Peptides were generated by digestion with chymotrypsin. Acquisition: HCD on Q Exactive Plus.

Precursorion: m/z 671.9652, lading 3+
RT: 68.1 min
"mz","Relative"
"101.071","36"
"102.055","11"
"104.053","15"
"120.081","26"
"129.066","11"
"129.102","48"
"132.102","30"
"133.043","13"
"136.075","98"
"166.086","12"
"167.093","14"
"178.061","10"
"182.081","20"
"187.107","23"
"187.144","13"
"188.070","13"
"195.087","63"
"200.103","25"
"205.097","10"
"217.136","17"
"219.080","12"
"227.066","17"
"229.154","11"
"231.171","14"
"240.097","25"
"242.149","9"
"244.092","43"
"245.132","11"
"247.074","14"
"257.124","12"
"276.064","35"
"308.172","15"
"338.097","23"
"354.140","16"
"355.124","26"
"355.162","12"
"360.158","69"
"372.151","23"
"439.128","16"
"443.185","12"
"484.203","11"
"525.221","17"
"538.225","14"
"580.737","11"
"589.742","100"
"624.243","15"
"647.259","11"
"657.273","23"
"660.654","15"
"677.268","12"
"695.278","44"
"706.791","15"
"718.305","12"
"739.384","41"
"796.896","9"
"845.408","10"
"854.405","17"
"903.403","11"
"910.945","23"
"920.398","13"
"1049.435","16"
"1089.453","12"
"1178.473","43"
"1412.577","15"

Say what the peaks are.
m/z 132.102: y1
m/z 231.171: y2
m/z 276.064: b2
m/z 439.128: b3
m/z 624.243: b5
m/z 695.278: b6
m/z 920.398: b9
m/z 1049.435: b10
m/z 525.221: b10^2+
m/z 1178.473: b11
m/z 589.742: b11^2+
m/z 1412.577: b13
m/z 706.791: b13^2+
m/z 677.268: b6-H2O
m/z 580.737: b11-H2O^2+
m/z 133.043: a1
m/z 355.162: internal-PGAE
m/z 372.151: internal-QQD
m/z 443.185: internal-AQQD
m/z 484.203: internal-PGAEE
m/z 101.071: Q immonium
m/z 102.055: E immonium
m/z 136.075: Y immonium

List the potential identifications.
C(cam)DYGKAPGAEEYAQQDVL, high, 99%

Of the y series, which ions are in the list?
y1 and y2.

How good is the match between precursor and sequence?
Error in ppm: -2.4 (calculated m/z 671.9668).

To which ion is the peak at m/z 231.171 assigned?
You are looking at y2 at m/z 231.171, which corresponds to the last 2 residues (VL), charge 1+.

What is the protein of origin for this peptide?
2',3'-cyclic-nucleotide 3'-phosphodiesterase (CNP, P09543), residues 257 to 274.